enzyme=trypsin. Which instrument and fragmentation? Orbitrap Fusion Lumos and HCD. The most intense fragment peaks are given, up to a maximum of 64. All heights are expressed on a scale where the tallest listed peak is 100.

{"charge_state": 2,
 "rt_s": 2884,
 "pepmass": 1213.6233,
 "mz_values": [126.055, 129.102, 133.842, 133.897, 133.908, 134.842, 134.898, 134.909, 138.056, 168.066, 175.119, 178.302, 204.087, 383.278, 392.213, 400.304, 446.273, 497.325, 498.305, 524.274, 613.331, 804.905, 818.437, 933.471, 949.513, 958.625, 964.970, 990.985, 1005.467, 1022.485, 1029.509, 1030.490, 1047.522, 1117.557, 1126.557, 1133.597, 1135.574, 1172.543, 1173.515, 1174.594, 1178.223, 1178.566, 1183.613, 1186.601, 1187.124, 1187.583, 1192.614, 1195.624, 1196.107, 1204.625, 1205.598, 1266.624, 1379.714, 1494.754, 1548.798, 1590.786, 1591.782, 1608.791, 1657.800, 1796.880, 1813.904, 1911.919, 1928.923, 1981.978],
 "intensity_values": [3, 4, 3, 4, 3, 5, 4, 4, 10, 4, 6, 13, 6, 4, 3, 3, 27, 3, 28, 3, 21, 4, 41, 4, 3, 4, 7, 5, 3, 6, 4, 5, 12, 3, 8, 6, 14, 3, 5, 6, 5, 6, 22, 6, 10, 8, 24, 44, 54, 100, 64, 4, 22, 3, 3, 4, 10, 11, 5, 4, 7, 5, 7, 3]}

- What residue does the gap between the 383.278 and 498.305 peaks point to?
  The gap is 115.027, which matches aspartate (D), residue mass 115.027.

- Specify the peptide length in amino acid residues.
  The peptide has 21 residues.

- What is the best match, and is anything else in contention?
  LLRDDRYDIYGLDIGSDAISR (confidence 99%)

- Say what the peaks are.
  175.119: y1+
383.278: b3+
446.273: y4+
498.305: b4+
613.331: b5+
804.905: b13++
818.437: y8+
933.471: y9+
964.970: y17++
990.985: b17++
1022.485: y18++
1029.509: b8-H2O+
1030.490: b8-NH3+
1047.522: b8+
1117.557: b20-H2O++
1126.557: b20++
1204.625: parent-H2O++
1266.624: y12+
1379.714: y13+
1494.754: y14+
1590.786: b13-H2O+
1591.782: b13-NH3+
1608.791: b13+
1657.800: y15+
1796.880: y16-NH3+
1813.904: y16+
1911.919: y17-NH3+
1928.923: y17+

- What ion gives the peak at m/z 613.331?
  The ion at m/z 613.331 is b5+, corresponding to the first 5 residues (LLRDD), charge 1+.